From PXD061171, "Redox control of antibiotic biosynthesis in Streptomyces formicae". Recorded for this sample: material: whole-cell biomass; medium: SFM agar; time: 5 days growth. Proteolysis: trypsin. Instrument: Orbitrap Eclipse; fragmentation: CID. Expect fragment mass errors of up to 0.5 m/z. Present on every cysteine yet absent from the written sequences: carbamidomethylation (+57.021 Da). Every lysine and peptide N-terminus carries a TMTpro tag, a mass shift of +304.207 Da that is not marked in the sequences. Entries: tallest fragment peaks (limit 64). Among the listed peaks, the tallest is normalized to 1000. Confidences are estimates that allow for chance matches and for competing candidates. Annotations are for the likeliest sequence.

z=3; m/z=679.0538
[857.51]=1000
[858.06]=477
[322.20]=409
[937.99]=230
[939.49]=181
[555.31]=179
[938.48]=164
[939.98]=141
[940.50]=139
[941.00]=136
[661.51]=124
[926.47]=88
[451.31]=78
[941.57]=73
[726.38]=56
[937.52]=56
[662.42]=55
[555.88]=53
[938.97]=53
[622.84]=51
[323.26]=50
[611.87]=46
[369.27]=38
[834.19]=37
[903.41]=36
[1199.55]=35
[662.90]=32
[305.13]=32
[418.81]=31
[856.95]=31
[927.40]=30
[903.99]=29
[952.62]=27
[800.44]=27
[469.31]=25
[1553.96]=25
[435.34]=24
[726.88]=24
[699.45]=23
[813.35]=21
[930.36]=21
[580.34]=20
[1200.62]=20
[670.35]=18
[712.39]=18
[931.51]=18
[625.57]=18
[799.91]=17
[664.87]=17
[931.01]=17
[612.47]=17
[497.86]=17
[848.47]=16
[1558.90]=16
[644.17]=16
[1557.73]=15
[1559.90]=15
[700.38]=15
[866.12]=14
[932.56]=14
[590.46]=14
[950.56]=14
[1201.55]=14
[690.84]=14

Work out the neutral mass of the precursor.
Subtract 1.00728 from the m/z and multiply the result by 3: 2034.140 Da.

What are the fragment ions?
{"y2 +FR": 322.20, "y6": 712.39, "y7 +T": 813.35, "y8 +L": 926.47, "y11 +TGD": 1199.55, "b1(2+) +K": 369.27, "b2(2+) +V": 418.81, "b3 +T": 937.52, "b3(2+)": 469.31, "b5(2+) +GD": 555.31, "b6(2+) +L": 611.87, "b9(2+) +TGA": 726.38, "b11(2+) +FD": 857.51, "y2-17": 305.13, "y8 isotope": 927.40, "y11 isotope": 1200.62}

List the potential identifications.
KVTGDLTGAFDFR
Confidence: 99%
Other contenders: nothing close

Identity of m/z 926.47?
The ion y8 accounts for m/z 926.47: the last 8 residues (LTGAFDFR), charge 1+.

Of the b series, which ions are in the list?
b1, b2, b3, b5, b6, b9 and b11.

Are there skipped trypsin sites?
1 skipped, after K1.